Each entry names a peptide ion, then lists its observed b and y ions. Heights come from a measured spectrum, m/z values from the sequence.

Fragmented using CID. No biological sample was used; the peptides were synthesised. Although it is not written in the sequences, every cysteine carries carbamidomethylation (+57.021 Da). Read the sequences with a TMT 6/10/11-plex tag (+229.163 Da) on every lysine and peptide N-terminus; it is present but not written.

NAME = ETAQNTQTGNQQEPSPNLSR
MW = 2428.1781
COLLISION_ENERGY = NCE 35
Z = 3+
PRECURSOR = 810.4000
moz:262.151, height:1, ion:y2
moz:359.213, height:1, ion:b1
moz:375.235, height:1, ion:y3
moz:460.260, height:1, ion:b2
moz:531.298, height:2, ion:b3
moz:586.331, height:8, ion:y5
moz:659.356, height:5, ion:b4
moz:663.823, height:2, ion:y12++
moz:714.347, height:100, ion:y13++
moz:770.416, height:30, ion:y7
moz:773.399, height:5, ion:b5
moz:778.377, height:9, ion:y14++
moz:874.447, height:3, ion:b6
moz:899.458, height:9, ion:y8
moz:1002.505, height:7, ion:b7
moz:1027.517, height:3, ion:y9
moz:1103.553, height:3, ion:b8
moz:1155.575, height:1, ion:y10
moz:1160.574, height:1, ion:b9
moz:1274.617, height:2, ion:b10
moz:1402.676, height:2, ion:b11
moz:1427.687, height:2, ion:y13

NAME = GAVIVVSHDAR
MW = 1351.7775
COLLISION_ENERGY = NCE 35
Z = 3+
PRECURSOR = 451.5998
moz:175.119, height:2, ion:y1
moz:246.156, height:47, ion:y2
moz:249.625, height:8, ion:y4++
moz:293.141, height:15, ion:y5++
moz:342.675, height:20, ion:y6++
moz:358.229, height:4, ion:b2
moz:361.183, height:8, ion:y3
moz:392.209, height:10, ion:y7++
moz:457.297, height:12, ion:b3
moz:496.808, height:2, ion:b8++
moz:498.242, height:20, ion:y4
moz:554.322, height:100, ion:b9++
moz:570.381, height:49, ion:b4
moz:585.274, height:49, ion:y5
moz:589.840, height:2, ion:b10++
moz:669.450, height:43, ion:b5
moz:684.342, height:29, ion:y6
moz:768.518, height:8, ion:b6
moz:783.411, height:6, ion:y7
moz:855.550, height:4, ion:b7

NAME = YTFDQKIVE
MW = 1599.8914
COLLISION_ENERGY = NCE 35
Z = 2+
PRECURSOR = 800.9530
moz:393.234, height:9, ion:b1
moz:494.281, height:6, ion:b2
moz:621.350, height:50, ion:b6++
moz:641.350, height:5, ion:b3
moz:677.892, height:91, ion:b7++
moz:717.471, height:6, ion:y4
moz:727.426, height:100, ion:b8++
moz:756.377, height:77, ion:b4
moz:845.529, height:47, ion:y5
moz:884.435, height:4, ion:b5
moz:960.556, height:8, ion:y6
moz:1107.625, height:9, ion:y7
moz:1208.672, height:15, ion:y8

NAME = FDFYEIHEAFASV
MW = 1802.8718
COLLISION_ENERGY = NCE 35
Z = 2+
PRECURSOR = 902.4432
moz:492.266, height:6, ion:b2
moz:591.295, height:18, ion:b7++
moz:639.334, height:2, ion:b3
moz:655.816, height:58, ion:b8++
moz:691.335, height:100, ion:b9++
moz:760.362, height:5, ion:y7
moz:764.869, height:67, ion:b10++
moz:800.388, height:56, ion:b11++
moz:802.397, height:5, ion:b4
moz:843.904, height:20, ion:b12++
moz:873.446, height:3, ion:y8
moz:931.440, height:19, ion:b5
moz:1044.524, height:25, ion:b6
moz:1181.583, height:7, ion:b7
moz:1310.625, height:4, ion:b8
moz:1312.621, height:2, ion:y11
moz:1381.663, height:2, ion:b9

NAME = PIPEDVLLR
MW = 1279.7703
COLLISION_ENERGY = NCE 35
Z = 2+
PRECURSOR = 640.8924
moz:288.203, height:2, ion:y2
moz:401.287, height:1, ion:y3
moz:440.307, height:39, ion:b2
moz:500.355, height:100, ion:y4
moz:615.382, height:14, ion:y5
moz:666.402, height:11, ion:b4
moz:781.429, height:97, ion:b5
moz:841.478, height:51, ion:y7
moz:880.498, height:16, ion:b6
moz:954.562, height:5, ion:y8
moz:993.582, height:19, ion:b7
moz:1106.666, height:15, ion:b8